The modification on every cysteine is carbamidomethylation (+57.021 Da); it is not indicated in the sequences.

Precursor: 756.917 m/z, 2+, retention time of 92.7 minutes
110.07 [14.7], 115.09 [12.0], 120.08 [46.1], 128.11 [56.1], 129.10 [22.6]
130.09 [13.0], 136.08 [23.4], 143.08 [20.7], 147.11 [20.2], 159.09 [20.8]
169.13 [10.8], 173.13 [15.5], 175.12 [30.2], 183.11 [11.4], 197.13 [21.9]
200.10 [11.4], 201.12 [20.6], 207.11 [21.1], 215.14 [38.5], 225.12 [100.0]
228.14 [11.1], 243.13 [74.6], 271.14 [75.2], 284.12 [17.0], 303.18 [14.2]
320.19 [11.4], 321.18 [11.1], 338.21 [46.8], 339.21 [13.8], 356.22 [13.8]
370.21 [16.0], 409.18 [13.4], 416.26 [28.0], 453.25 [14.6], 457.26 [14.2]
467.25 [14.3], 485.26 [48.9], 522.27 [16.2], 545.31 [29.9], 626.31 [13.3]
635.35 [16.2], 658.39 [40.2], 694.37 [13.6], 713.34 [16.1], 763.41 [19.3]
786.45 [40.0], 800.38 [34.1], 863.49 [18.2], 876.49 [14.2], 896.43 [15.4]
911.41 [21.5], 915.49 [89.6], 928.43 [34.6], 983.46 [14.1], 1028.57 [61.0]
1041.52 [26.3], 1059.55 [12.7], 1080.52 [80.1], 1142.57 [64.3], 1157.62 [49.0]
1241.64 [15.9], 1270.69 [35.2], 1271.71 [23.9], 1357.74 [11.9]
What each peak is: y1 = 175.12; y2 = 303.18; y3 = 416.26; y4 = 545.31; y5 = 658.39; y6 = 786.45; y7 = 915.49; y8 = 1028.57; y9 = 1157.62; y10 = 1270.69; y11 = 1357.74; b2 = 243.13; b3 = 356.22; b4 = 485.26; b2-18 = 225.12; b3-18 = 338.21; b4-18 = 467.25; a1 = 128.11; a2 = 215.14; a4 = 457.26; SL-28 internal = 173.13; SL-18 internal = 183.11; SL internal = 201.12
Leading candidate: (+42.01)-LSLEIEQLELQR
Confidence: high
Other candidates: none
Share of listed intensity explained: 49%
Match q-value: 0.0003
Source protein: C4b-binding protein alpha chain (C4BPA, P04003)
Location: 574-585
Organism: Homo sapiens
Observed mass: 1511.819 Da
Stretches of unproven order: none

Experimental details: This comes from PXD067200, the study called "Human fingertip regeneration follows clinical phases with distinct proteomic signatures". Origin (species): Homo sapiens. Human fingertip amputations were treated with a silicone finger cap with a reservoir from which wound fluid was collected at regular intervals during regeneration. Wound fluid proteomes were profiled by gel-based LC-MS/MS to characterize four clinically defined regeneration phases (coagulation, hypergranulation, proliferation, epithelialization). Each wound fluid sample was separated on a gel and cut into several regions that were measured separately. Sample conditions: material: wound fluid; clinical group: fingertip amputation wound; treatment: silicone finger cap. The digest was prepared with trypsin. The peptides were measured on Q Exactive HF.